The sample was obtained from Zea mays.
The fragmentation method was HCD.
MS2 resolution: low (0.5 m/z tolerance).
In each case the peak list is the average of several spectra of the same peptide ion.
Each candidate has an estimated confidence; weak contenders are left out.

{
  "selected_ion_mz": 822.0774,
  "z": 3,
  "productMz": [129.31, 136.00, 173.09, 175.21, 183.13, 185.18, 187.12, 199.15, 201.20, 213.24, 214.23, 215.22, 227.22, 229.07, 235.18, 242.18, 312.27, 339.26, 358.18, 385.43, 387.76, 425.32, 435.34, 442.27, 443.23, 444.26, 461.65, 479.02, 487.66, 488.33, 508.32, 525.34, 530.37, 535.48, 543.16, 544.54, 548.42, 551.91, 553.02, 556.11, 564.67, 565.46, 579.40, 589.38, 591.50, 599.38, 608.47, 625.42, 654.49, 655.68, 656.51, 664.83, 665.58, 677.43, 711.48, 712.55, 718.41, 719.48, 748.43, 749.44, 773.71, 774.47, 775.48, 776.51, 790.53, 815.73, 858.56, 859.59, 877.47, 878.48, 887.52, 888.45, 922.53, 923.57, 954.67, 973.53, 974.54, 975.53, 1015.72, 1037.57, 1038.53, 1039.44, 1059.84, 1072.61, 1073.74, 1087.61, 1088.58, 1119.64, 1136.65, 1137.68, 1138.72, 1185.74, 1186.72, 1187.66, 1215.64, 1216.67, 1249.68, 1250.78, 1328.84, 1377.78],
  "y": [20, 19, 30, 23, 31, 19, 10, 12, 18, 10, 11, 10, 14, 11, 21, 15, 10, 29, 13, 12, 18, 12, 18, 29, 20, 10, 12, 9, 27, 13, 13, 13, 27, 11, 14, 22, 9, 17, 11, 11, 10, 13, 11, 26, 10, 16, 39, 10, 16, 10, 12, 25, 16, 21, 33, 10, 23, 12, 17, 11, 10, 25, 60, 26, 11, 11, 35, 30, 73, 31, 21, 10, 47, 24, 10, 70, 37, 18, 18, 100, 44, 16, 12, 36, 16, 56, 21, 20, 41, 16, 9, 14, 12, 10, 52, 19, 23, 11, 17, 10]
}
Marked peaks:
| m/z | ion |
|---|---|
| 173.09 | a2 |
| 175.21 | y1 |
| 183.13 | b2-18 |
| 201.20 | b2 |
| 385.43 | y3 |
| 425.32 | y4-17 |
| 435.34 | b4 |
| 442.27 | y4 |
| 544.54 | b10(2+) |
| 589.38 | y5 |
| 599.38 | b11-18(2+) |
| 608.47 | b11(2+) |
| 625.42 | y11(2+) |
| 664.83 | b12(2+) |
| 718.41 | y6 |
| 719.48 | y6+i |
| 748.43 | b7 |
| 775.48 | y7 |
| 776.51 | y7+i |
| 877.47 | b8 |
| 878.48 | b8+i |
| 922.53 | y8 |
| 1015.72 | y18(2+) |
| 1037.57 | y9 |
| 1038.53 | y9+i |
| 1087.61 | b10 |
| 1088.58 | b10+i |
| 1136.65 | y10 |
| 1137.68 | y10+i |
| 1215.64 | b11 |
| 1216.67 | b11+i |
| 1249.68 | y11 |
| 1250.78 | y11+i |
| 1328.84 | b12 |
| 1377.78 | y12 |
Putative peptide: SLPHPSEEPIQLVDFGEM[Oxidation]GPIR, very strong
Mods: oxidation on M18
Matched intensity: 48%
Backbone bonds with an ion: 15 of 21